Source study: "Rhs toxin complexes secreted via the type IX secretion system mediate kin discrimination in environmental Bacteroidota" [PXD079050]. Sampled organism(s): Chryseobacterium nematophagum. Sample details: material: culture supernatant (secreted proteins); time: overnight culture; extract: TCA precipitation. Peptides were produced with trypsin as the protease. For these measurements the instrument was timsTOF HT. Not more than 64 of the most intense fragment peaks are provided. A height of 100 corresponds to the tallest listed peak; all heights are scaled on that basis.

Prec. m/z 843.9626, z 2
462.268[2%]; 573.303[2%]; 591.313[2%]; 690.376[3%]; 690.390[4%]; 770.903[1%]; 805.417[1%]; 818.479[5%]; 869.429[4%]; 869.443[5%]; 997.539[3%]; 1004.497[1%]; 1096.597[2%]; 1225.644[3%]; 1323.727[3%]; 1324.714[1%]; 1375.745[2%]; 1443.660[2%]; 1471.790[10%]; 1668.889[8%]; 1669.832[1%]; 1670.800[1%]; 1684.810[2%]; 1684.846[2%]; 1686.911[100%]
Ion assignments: 462.27 b4, 573.30 b5-H2O, 591.31 b5, 690.38 b6, 770.90 b13++, 818.48 b7, 869.44 y7, 997.54 y8, 1096.60 y9, 1225.64 y10, 1324.71 y11, 1471.79 y12, 1686.91 parent
Suggested sequence: SKFVEVKPTFFETK
Confidence: secure
PTMs: none
Molecular formula: C81H123N17O22
Monoisotopic mass: 1685.9029 Da
Mass error: +4.6 ppm
Backbone bonds with an ion: 7 of 13
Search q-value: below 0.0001
Protein match: Insulinase family protein (D1632_17965, A0A3M7L9G8)
Organism: Chryseobacterium nematophagum